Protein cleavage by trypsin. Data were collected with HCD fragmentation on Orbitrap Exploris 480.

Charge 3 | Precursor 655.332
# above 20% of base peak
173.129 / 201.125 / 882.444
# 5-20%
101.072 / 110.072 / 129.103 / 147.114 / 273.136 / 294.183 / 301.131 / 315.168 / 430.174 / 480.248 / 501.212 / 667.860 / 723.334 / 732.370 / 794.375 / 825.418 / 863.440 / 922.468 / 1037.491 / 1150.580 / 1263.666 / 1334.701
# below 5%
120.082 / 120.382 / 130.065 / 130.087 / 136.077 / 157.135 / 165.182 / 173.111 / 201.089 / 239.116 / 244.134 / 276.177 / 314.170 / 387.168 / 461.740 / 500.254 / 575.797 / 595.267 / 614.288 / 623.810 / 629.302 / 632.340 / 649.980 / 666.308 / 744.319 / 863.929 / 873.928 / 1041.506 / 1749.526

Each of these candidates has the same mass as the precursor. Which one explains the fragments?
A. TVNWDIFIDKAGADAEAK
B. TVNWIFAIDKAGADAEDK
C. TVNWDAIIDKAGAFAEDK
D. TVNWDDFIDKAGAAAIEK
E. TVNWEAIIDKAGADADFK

(E)
Matching b and y ions: 7 for A, 6 for B, 6 for C, 6 for D and 20 for E.

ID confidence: near certain, 99%
Assigned peaks: y(1) = 147.11; y(2) = 294.18; y(4) = 480.25; y(6) = 666.31; y(7) = 723.33; y(8) = 794.38; y(9) = 922.47; y(9)++ = 461.74; y(10) = 1037.49; y(11) = 1150.58; y(11)++ = 575.80; y(12) = 1263.67; y(12)++ = 632.34; y(13) = 1334.70; y(13)++ = 667.86; y(14)++ = 732.37; y(15)++ = 825.42; y(16)++ = 882.44; b(2) = 201.13; b(3) = 315.17; y(1)-H2O = 129.10; y(1)-NH3 = 130.09; y(16)-NH3++ = 873.93; a(2) = 173.13; internal EA = 201.09; internal NW-CO = 273.14; internal NW = 301.13; internal WEA = 387.17; internal NWE = 430.17; internal WEAI = 500.25; internal NWEA = 501.21; Imm-F = 120.08